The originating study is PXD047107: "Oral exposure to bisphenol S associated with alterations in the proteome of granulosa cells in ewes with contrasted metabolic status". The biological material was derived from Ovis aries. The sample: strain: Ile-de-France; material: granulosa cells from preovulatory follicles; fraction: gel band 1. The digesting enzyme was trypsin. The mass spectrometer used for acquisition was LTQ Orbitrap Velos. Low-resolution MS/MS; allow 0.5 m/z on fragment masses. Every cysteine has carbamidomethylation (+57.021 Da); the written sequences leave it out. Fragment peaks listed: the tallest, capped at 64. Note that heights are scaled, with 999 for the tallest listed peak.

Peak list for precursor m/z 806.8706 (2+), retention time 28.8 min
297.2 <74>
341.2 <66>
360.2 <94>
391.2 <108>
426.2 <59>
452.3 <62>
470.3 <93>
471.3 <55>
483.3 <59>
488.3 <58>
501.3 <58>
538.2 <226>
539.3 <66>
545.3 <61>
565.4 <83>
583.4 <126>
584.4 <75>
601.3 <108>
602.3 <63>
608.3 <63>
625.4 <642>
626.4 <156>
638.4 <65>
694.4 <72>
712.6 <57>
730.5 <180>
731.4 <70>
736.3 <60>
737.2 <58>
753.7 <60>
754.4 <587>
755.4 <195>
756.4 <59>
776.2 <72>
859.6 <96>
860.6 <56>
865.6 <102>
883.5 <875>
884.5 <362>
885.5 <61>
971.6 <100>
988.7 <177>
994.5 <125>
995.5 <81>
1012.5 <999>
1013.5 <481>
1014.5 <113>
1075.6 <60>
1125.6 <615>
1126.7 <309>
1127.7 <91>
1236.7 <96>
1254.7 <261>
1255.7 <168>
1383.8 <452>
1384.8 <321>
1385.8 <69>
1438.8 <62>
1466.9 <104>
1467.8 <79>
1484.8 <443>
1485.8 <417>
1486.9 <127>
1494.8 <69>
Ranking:
* KTEELEEESFSER | 99%
Theoretical neutral mass: 1611.7264 Da
Precursor error: +0.1 ppm
Share of listed intensity explained: 81%
Measured neutral mass: 1611.727 Da
Order not fixed by the main ion series: S11-E12
Peak annotations: 391.2: y3+ +SER, 625.4: y5+ +SF, 754.4: y6+ +E, 883.5: y7+ +E, 1012.5: y8+ +E, 1125.6: y9+ +L, 1254.7: y10+ +E, 1383.8: y11+ +E, 1484.8: y12+ +T, 488.3: b4+, 601.3: b5+ +L, 730.5: b6+ +E, 859.6: b7+ +E, 988.7: b8+ +E, 1075.6: b9+ +S, 1438.8: b12+ +FSE, 608.3: y5-NH3+, 994.5: y8-H2O+, 1236.7: y10-H2O+, 341.2: b3-H2O+, 470.3: b4-H2O+, 583.4: b5-H2O+, 712.6: b6-H2O+, 971.6: b8-NH3+, 538.2: y4+ or b9++, 626.4: y5+ iso1, 731.4: b6+ iso1, 755.4: y6+ iso1, 860.6: b7+ iso1, 884.5: y7+ iso1, 1013.5: y8+ iso1, 1126.7: y9+ iso1, 1255.7: y10+ iso1, 1384.8: y11+ iso1, 1485.8: y12+ iso1